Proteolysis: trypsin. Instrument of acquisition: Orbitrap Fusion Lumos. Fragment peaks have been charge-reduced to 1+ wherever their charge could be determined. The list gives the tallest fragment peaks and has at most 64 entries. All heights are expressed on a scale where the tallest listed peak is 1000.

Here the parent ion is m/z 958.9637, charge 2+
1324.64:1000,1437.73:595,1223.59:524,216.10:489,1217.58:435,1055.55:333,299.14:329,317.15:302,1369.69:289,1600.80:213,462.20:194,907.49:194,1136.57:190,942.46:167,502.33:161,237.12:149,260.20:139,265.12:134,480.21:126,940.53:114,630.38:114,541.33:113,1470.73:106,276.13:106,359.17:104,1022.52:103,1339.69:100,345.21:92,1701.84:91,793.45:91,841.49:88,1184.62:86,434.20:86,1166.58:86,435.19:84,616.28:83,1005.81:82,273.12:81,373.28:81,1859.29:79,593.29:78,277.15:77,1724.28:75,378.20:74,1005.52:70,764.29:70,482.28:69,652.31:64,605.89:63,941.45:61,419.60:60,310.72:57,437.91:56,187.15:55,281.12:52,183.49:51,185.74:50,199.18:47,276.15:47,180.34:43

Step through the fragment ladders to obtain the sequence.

For precursor m/z 958.9637 and charge 2+: neutral mass 1915.913 Da.

y series, read from the C-terminus, beginning at water plus a proton (19.018):
y2 260.20: +241.18 = possibly K + L/I
y3 373.28: +113.08 = L/I
y4 502.33: +129.05 = E
y5 630.38: +128.05 = Q
y6 793.45: +163.07 = Y
y7 907.49: +114.04 = N
y8 1022.52: +115.03 = D
y9 1136.57: +114.05 = N
y10 1223.59: +87.02 = S
y11 1324.64: +101.05 = T
y12 1437.73: +113.09 = L/I
y13 1600.80: +163.07 = Y
y14 1701.84: +101.04 = T
Delta mass, final y ion to intact peptide (MH+): 215.08 = possibly N + T, or Q + S

Stepping through the b ions from the N-terminus, beginning from a proton (1.007):
b2 216.10: +215.09 = possibly N + T, or Q + S
b3 317.15: +101.05 = T
b4 480.21: +163.06 = Y
b5 593.29: +113.08 = L/I

That gives [215.09]TYLTSNDNYQEL[241.18]; these steps do not settle the rest. L stands for leucine or isoleucine, which have the same mass.

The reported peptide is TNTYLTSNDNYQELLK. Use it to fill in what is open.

215.09 = TN (calculated 215.091)
241.18 = LK (calculated 241.179)
Total: 1915.916 Da calculated, 1915.913 Da from the precursor.

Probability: 0.99
Peak assignments:
1324.64 y11+
1437.73 y12+
1223.59 y10+
216.10 b2+
299.14 b3-H2O+
317.15 b3+
1600.80 y13+
462.20 b4-H2O+
907.49 y7+
1136.57 y9+
502.33 y4+
237.12 internal TY-CO
260.20 y2+
265.12 internal TY
480.21 b4+
630.38 y5+
1022.52 y8+
1701.84 y14+
793.45 y6+
373.28 y3+
593.29 b5+
277.15 internal YL
378.20 internal TYL